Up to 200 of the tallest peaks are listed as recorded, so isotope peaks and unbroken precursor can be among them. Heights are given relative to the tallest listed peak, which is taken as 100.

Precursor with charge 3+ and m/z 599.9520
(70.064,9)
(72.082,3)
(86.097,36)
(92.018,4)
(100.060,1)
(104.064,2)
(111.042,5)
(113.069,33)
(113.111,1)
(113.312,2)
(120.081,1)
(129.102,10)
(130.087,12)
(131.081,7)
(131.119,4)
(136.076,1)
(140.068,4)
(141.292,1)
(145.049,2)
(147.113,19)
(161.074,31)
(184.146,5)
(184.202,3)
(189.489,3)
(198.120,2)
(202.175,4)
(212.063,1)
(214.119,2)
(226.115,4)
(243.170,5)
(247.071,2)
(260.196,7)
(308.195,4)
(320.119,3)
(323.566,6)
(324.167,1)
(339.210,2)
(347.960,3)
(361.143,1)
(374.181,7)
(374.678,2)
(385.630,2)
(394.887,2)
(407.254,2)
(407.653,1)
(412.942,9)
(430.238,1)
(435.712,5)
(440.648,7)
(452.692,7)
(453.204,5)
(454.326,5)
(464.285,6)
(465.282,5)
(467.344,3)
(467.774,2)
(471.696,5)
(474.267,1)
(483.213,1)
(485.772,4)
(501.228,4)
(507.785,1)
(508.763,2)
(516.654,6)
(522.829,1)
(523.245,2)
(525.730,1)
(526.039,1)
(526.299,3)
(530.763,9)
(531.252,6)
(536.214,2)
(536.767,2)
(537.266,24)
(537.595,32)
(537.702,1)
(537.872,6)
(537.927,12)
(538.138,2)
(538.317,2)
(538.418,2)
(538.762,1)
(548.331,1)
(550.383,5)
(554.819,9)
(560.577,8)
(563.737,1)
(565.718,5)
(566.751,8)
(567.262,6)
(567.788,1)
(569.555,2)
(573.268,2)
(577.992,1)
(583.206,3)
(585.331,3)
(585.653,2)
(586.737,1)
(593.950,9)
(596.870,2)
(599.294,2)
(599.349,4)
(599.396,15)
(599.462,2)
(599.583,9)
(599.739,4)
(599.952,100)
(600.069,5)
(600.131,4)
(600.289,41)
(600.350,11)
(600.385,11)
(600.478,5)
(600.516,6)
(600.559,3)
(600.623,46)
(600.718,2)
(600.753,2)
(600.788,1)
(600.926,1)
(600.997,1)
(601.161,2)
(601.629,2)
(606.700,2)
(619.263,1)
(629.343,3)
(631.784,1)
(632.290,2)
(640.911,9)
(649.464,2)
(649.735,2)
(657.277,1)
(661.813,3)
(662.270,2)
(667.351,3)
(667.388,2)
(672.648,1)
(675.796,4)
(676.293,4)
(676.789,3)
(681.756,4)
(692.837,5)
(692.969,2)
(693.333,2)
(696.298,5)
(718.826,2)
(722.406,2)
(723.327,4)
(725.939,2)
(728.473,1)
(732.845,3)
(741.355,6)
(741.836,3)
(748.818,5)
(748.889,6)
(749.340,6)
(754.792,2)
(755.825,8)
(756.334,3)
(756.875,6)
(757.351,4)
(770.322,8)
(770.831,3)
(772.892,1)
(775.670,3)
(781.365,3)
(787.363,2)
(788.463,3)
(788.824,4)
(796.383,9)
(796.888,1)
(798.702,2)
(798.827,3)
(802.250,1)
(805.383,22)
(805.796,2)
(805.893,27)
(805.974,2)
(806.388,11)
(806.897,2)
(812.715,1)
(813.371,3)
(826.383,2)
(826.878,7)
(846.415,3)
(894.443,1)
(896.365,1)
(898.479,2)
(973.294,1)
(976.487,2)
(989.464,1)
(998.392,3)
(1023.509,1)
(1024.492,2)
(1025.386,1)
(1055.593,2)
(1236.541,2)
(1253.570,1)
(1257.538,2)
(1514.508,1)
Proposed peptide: GMPQIPIEIDSDGFIK with a calcium ion in place of two protons (+37.947 Da); the site is not settled
Reliability: toss-up, 40%
Measured neutral mass: 1796.834 Da
Peaks accounted for:
147.113	y1
260.196	y2
464.285	y4
781.365	y7
894.443	y8
692.837	y12^2
756.875	y13^2
805.383	y14^2
537.266	y14^3
129.102	y1-H2O
130.087	y1-NH3
243.170	y2-NH3
1253.570	y11-H2O
796.383	y14-H2O^2
161.074	a2
593.950	precursor-H2O^3
599.952	precursor^3
70.064	immonium P
86.097	immonium L/I
120.081	immonium F
600.289	precursor^3 iso1
693.333	y12^2 iso1
796.888	y14-H2O^2 iso1

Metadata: The specimen is from Haloferax mediterranei ATCC 33500. Sample conditions: strain: R-4 (ATCC 33500); material: membrane fraction (detergent micelles); genotype: wild type; treatment: anaerobic with 50 mM nitrate (denitrifying); time: 6 days anaerobic incubation; medium: 20% salt water with 0.5% yeast extract; extract: Triton X-100 solubilised membrane proteins; method: reversed-phase peptide LC, positive ESI QTOF, Auto MS/MS. Digestion protease: trypsin. Fragmentation was carried out by CID.